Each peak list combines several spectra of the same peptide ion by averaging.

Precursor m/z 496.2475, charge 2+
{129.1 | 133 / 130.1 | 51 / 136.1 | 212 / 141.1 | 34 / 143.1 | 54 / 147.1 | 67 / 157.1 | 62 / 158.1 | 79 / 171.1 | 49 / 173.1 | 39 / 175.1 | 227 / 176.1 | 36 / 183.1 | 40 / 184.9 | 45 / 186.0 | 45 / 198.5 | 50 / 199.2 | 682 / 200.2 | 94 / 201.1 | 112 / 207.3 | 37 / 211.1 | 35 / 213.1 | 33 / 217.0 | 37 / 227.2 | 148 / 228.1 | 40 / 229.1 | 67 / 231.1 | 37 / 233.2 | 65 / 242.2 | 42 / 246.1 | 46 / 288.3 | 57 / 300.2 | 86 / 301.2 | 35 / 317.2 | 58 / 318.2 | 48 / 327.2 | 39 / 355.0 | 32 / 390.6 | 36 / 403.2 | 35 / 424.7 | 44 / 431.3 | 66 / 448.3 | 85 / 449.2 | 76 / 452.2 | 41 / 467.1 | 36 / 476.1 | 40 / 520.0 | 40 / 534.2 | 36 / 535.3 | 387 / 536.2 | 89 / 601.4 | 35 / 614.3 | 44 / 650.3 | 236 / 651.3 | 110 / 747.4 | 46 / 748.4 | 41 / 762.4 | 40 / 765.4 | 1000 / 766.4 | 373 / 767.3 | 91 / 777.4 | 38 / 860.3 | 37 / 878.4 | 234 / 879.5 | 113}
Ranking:
1. LLDDSMAAR - 0.99
Elemental formula: C40H70N12O15S; Monoisotopic mass: 990.4804 Da; Bonds covered: 8 of 8; Order not shown by the fragments: none
Matched peaks: 175.1 y1+, 246.1 y2+, 317.2 y3+, 448.3 y4+, 535.3 y5+, 650.3 y6+, 765.4 y7+, 878.4 y8+, 227.2 b2+, 157.1 y1-H2O+, 229.1 y2-NH3+, 300.2 y3-NH3+, 747.4 y7-H2O+, 860.3 y8-H2O+, 199.2 a2+, 536.2 y5+ isotope, 651.3 y6+ isotope, 766.4 y7+ isotope, 879.5 y8+ isotope

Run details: The origin of the sample is Zea mays. The fragments were produced by HCD. The fragment scans are low resolution (about ±0.5 m/z).